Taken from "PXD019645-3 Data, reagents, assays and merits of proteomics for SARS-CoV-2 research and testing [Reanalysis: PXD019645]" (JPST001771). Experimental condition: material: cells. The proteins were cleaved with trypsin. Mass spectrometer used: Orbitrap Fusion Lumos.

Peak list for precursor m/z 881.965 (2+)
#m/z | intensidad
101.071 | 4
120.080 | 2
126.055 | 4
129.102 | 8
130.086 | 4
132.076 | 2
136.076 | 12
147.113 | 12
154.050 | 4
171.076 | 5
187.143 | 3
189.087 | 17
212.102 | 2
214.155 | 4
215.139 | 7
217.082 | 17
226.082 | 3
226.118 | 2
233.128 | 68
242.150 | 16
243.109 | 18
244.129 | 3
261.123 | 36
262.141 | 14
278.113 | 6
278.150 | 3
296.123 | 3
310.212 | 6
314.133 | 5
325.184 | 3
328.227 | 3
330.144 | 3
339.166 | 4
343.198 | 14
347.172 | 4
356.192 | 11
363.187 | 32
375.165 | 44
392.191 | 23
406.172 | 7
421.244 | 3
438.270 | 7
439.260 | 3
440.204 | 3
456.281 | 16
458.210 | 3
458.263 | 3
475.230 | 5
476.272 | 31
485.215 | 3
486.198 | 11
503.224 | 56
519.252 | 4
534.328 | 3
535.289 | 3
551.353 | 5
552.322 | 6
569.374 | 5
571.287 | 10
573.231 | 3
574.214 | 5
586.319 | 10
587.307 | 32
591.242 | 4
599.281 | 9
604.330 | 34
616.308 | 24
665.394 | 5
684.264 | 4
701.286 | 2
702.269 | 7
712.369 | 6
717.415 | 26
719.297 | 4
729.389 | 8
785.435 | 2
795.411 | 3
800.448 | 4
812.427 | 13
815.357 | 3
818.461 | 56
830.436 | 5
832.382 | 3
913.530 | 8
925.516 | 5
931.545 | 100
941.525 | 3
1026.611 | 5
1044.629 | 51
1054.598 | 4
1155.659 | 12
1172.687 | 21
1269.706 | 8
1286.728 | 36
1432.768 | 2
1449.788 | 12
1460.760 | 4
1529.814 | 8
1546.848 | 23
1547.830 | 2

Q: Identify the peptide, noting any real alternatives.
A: SEPYNQILTIQLTDK
Estimated probability: 99%

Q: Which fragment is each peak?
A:
- y8, 931.55
- int. PY-CO, 233.13
- y7, 818.46
- int. PYNQ, 503.22
- y9, 1044.63
- int. PYN, 375.17
- int. PY, 261.12
- y11, 1286.73
- y5, 604.33
- y5-NH3, 587.31
- y3, 363.19
- y4, 476.27
- y6, 717.42
- int. PYNQI, 616.31
- y13, 1546.85
- y10, 1172.69
- int. NQ, 243.11
- a2, 189.09
- b2, 217.08
- int. QILT, 456.28
- int. QI, 242.15
- y2, 262.14
- int. TIQ, 343.20
- y12, 1449.79
- y10-NH3, 1155.66
- imm Y, 136.08
- y1, 147.11
- int. NQI, 356.19
- y5-H2O, 586.32
- int. PYNQIL, 729.39
- y11-NH3, 1269.71
- y1-H2O, 129.10
- y8-H2O, 913.53
- y13-NH3, 1529.81
- b6-NH3, 702.27
- int. YNQ, 406.17
- int. LT, 215.14
- int. YN, 278.11
- b3, 314.13
- b5-NH3, 574.21
- y9-H2O, 1026.61
- imm Q, 101.07
- y1-NH3, 130.09
- b6, 719.30
- b5, 591.24
- int. QI-CO, 214.16
- int. YNQI, 519.25
- y7-H2O, 800.45
- b7, 832.38
- int. TIQ-H2O, 325.18
- int. LT-CO, 187.14
- y4-H2O, 458.26
- b5-H2O, 573.23
- y2-H2O, 244.13
- b7-NH3, 815.36
- b3-H2O, 296.12
- y12-NH3, 1432.77
- b6-H2O, 701.29

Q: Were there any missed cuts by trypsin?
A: No.

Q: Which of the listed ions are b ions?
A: b2, b3, b5, b6 and b7.

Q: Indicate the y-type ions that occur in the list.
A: y1, y2, y3, y4, y5, y6, y7, y8, y9, y10, y11, y12 and y13.

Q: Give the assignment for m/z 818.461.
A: m/z 818.461 = y7; the last 7 residues (TIQLTDK), charge 1+.